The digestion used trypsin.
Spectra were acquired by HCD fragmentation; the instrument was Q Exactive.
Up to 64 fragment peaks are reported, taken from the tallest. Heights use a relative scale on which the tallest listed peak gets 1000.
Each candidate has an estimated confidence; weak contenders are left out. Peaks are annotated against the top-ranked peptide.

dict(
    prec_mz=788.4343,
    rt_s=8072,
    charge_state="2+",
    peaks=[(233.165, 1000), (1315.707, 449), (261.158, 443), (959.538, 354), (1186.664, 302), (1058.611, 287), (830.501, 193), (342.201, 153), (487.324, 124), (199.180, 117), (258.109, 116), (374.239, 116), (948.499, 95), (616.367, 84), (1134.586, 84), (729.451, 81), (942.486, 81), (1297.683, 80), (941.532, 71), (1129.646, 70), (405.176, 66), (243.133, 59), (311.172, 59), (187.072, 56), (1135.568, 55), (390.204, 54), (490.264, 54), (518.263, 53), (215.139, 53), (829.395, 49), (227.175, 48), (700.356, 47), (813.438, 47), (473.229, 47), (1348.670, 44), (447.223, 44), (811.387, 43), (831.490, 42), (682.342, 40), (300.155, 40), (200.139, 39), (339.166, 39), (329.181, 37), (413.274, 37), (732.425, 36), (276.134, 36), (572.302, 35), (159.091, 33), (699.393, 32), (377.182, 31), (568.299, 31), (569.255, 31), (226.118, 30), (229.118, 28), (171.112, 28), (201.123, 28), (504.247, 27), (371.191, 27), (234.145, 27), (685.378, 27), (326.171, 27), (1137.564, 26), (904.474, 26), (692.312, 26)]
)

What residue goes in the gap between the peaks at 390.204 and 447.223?
The observed gap, 57.019, agrees with the residue mass of glycine (G), 57.021.

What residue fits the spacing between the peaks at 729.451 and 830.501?
gap=101.050; residue=threonine (T); residue mass=101.048

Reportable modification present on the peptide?
No, none to report.

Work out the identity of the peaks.
y3 +LNK = 374.24; y4 +L = 487.32; y5 +E = 616.37; y6 +L = 729.45; y7 +T = 830.50; y8 +E = 959.54; y9 +V = 1058.61; y10 +A = 1129.65; y11 +G = 1186.66; b2 +FI = 261.16; b3 +E = 390.20; b4 +G = 447.22; b5 +A = 518.26; b12 = 1315.71; y8-H2O = 941.53; b9-H2O = 942.49; a2 = 233.17; a5 = 490.26; AV internal = 171.11; EG internal = 187.07; VE-CO internal = 201.12; TL internal = 215.14; VE internal = 229.12; IE internal = 243.13; EGA internal = 258.11; IEG internal = 300.16; IEGA internal = 371.19

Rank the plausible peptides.
1. FIEGAVETLELLNK (99%)
Likely co-fragmented peptide: IIDVWSEATNLVSK/2 at m/z 787.93, with b2 = 227.18; y2 = 234.15; b3 = 342.20; y7 = 732.43; y9 = 948.50; y10 = 1134.59; y12 = 1348.67